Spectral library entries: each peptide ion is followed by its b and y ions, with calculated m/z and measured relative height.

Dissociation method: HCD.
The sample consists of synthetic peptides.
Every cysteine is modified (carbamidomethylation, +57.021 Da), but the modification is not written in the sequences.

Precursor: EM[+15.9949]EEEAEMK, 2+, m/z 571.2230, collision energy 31
147.11	28	y1
277.09	15	b2
278.15	67	y2
406.13	3	b3
407.20	17	y3
478.23	44	y4
506.70	6	y8++
607.28	49	y5
735.25	2	b6
736.32	47	y6
865.36	100	y7
1012.40	2	y8

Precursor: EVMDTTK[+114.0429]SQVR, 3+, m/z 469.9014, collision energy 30
175.12	19	y1
229.12	7	b2
274.19	18	y2
366.21	16	y5++
402.25	19	y3
416.74	19	y6++
467.26	13	y7++
489.28	100	y4
524.77	13	y8++
590.29	15	y9++
731.42	26	y5
832.46	15	y6
933.51	9	y7
1048.54	8	y8

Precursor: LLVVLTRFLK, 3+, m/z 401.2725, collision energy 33
147.11	16	y1
227.18	21	b2
260.20	3	y2
326.24	2	b3
389.25	15	y6++
407.27	2	y3
438.79	24	y7++
488.32	16	y8++
544.86	3	y9++
563.37	5	y4
664.41	41	y5
777.50	100	y6
876.57	52	y7
942.61	1	b8
975.63	4	y8

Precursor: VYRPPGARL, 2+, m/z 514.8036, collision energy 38
132.10	9	y1
257.16	4	y5++
263.14	11	b2
288.20	1	y2
305.69	20	y6++
383.74	4	y7++
416.26	3	y4
419.24	43	b3
449.26	11	b8++
465.27	2	y8++
513.31	20	y5
516.29	2	b4
610.37	100	y6
613.35	5	b5
670.37	9	b6
741.40	15	b7

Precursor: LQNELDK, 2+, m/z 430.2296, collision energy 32
147.11	56	y1
242.15	30	b2
262.14	54	y2
373.69	3	y6++
375.22	37	y3
504.27	14	y4
618.31	100	y5
746.37	45	y6

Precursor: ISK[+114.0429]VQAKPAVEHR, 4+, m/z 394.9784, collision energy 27
156.59	5	y2++
175.12	13	y1
201.12	8	b2
221.11	3	y3++
270.65	2	y4++
312.18	32	y2
354.69	67	y6++
378.88	4	y10+++
418.74	8	y7++
441.22	20	y3
443.26	5	b3
454.26	13	y8++
459.60	14	y11+++
488.61	44	y12+++
518.29	21	y9++
519.31	5	b9++
540.29	22	y4
567.82	72	y10++
611.33	21	y5
708.38	100	y6
836.47	5	y7
907.51	7	y8

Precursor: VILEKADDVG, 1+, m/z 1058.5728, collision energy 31
213.16	100	b2
326.24	68	b3
455.29	64	b4
583.38	21	b5
604.29	78	y6
654.42	88	b6
733.34	35	y7
769.45	54	b7
846.42	36	y8
884.47	82	b8
983.54	53	b9

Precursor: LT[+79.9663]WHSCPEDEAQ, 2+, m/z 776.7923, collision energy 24
147.08	100	y1
218.11	58	y2
295.11	4	b2
347.16	7	y3
462.18	7	y4
603.72	12	b9++
618.24	5	b4
668.24	24	b10++
688.28	33	y6
703.76	16	b11++
705.28	2	b5
848.31	6	y7
865.31	20	b6
935.34	4	y8
1072.40	3	y9
1091.40	9	b8
1206.43	8	b9
1258.48	4	y10
1335.47	17	b10
1406.51	25	b11

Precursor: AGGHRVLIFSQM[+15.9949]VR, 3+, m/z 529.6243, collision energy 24
175.12	8	y1
274.19	4	y2
289.66	16	b6++
318.66	12	y5++
346.20	84	b7++
392.19	32	y6++
402.75	100	b8++
421.22	12	y3
448.74	8	y7++
476.28	44	b9++
519.80	16	b10++
549.28	24	y4
578.32	12	b6
583.83	4	b11++
632.86	4	y10++
636.31	80	y5
657.34	4	b12++
691.40	36	b7
729.90	12	y12++
758.41	8	y13++
783.38	88	y6
804.48	44	b8
896.47	20	y7
951.55	8	b9

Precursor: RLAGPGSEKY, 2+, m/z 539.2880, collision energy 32
182.08	5	y1
270.19	2	b2
310.18	17	y2
320.18	2	b7++
341.23	5	b3
398.25	8	b4
439.22	2	y3
448.75	3	b9++
552.33	13	b6
639.36	26	b7
680.33	1	y6
737.35	2	y7
768.40	100	b8
896.49	10	b9

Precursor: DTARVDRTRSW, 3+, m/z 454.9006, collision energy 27
205.10	12	y1
217.08	15	b2
292.13	12	y2
353.19	100	y5++
407.71	15	b7++
444.22	8	b4
460.24	12	y7++
536.29	8	b9++
543.29	8	b5
549.28	19	y4
573.81	8	y9++
579.80	12	b10++
658.32	50	b6